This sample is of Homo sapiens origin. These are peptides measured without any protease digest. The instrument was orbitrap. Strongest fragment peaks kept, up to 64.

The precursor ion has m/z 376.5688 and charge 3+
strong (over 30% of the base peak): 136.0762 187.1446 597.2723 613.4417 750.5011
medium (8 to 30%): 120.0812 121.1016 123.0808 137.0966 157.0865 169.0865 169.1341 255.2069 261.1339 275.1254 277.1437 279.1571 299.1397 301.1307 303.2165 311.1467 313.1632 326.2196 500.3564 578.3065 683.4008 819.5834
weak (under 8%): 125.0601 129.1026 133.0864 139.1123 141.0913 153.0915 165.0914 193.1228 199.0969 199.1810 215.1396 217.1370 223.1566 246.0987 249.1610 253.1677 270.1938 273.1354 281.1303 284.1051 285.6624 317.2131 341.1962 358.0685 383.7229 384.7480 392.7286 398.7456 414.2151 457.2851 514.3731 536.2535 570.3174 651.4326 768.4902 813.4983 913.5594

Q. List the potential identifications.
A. TLYHLRLLV (confidence 0.99)

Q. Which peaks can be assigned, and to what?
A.
ion	m/z
Imm-Y	136.0762
a2	187.1446
b2	215.1396
b6-H2O^2+	383.7229
b6^2+	392.7286
int(LYH)	414.2151
y7^2+	457.2851
y4	500.3564
int(YHLR)	570.3174
y5	613.4417
y6	750.5011
y7	913.5594

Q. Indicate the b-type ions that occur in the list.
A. b2 and b6.

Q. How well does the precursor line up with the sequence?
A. Calculation gives m/z 376.5694, hence an error of -1.5 ppm.

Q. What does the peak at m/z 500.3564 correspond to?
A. The ion y4 gives the peak at m/z 500.3564; it corresponds to the last 4 residues (RLLV), charge 1+.